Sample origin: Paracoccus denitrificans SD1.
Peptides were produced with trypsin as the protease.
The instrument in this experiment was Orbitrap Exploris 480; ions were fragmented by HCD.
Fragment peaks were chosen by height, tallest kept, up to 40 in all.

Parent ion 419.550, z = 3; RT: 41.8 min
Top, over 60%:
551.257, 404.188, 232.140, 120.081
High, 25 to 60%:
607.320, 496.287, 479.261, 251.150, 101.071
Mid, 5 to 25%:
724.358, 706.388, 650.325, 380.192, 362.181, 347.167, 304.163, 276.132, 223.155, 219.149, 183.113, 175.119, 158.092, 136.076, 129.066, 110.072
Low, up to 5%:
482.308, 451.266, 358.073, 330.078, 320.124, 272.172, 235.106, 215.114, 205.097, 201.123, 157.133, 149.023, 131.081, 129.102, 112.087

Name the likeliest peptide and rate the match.
* HIEVQVFGDGR, 99%

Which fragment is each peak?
[(120.081, "imm(F)"), (232.140, "y2"), (551.257, "y5"), (404.188, "y4"), (479.261, "b4"), (607.320, "b5"), (251.150, "b2"), (101.071, "imm(Q)"), (110.072, "imm(H)"), (380.192, "b3"), (650.325, "y6"), (223.155, "a2"), (175.119, "y1"), (362.181, "b3-H2O"), (706.388, "b6"), (347.167, "y3"), (276.132, "y5++"), (304.163, "b5++"), (158.092, "y1-NH3"), (451.266, "a4"), (215.114, "y2-NH3"), (112.087, "imm(R-NH3)"), (320.124, "int FGD"), (205.097, "int FG")]